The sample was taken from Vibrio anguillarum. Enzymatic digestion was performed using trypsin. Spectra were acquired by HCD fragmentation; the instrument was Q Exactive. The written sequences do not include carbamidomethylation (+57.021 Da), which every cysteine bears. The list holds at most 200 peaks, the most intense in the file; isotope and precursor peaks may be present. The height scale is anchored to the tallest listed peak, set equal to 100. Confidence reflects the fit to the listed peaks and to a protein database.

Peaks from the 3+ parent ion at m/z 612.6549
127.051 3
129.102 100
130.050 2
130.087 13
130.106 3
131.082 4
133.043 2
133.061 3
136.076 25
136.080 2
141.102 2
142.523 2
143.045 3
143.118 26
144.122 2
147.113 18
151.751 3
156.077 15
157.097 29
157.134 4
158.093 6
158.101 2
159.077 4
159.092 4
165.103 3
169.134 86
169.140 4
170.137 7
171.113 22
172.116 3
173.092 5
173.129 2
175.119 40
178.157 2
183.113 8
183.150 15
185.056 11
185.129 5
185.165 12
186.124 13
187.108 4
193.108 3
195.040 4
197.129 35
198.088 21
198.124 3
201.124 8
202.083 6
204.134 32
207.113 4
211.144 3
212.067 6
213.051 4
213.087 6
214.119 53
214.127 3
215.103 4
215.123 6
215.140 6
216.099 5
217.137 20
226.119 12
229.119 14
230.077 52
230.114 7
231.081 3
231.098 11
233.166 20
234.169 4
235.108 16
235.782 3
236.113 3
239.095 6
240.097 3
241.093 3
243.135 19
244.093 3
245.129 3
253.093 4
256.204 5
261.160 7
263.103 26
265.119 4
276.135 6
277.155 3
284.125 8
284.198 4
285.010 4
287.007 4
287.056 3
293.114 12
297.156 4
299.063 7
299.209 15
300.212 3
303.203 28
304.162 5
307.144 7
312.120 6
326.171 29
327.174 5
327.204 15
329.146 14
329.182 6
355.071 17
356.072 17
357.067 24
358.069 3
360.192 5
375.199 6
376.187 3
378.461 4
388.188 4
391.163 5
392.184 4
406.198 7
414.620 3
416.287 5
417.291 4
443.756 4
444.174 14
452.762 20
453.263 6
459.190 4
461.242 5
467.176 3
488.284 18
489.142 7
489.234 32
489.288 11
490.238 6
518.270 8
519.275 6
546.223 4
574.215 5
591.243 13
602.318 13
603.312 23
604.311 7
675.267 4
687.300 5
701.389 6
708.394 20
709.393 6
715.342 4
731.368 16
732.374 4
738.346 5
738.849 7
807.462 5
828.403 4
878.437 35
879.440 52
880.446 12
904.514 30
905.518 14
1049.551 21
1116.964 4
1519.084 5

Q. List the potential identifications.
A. DNVDFIEVPVEYIVGK
Certainty: secure, 99%

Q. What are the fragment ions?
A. 147.113 (y1 +K), 204.134 (y2 +G), 303.203 (y3 +V), 416.287 (y4 +I), 708.394 (y6 +EY), 807.462 (y7 +V), 904.514 (y8 +P), 452.762 (y8^2+), 230.077 (b2 +DN), 329.146 (b3 +V), 444.174 (b4 +D), 591.243 (b5 +F), 129.102 (y1-18), 130.087 (y1-17), 186.124 (y2-18), 187.108 (y2-17), 443.756 (y8-18^2+), 212.067 (b2-18), 213.051 (b2-17), 312.120 (b3-17), 574.215 (b5-17), 687.300 (b6-17), 202.083 (a2), 326.171 (int. EVP), 376.187 (int. DFI), 388.188 (int. EYI-18), 392.184 (int. VEY), 406.198 (int. EYI), 489.234 (int. PVEY), 602.318 (int. PVEYI), 701.389 (int. PVEYIV), 136.076 (immonium Y), 130.106 (y1-18 M+1), 231.081 (b2 M+1), 327.174 (int. EVP M+1), 453.263 (y8^2+ M+1), 490.238 (int. PVEY M+1), 709.393 (y6 M+1), 905.518 (y8 M+1)

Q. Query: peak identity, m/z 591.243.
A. The peak at m/z 591.243 comes from b5, that is, the first 5 residues (DNVDF), charge 1+.

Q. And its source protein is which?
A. DNA-directed RNA polymerase subunit beta (rpoB, A0A1Q1L9C9), residues 280 to 295.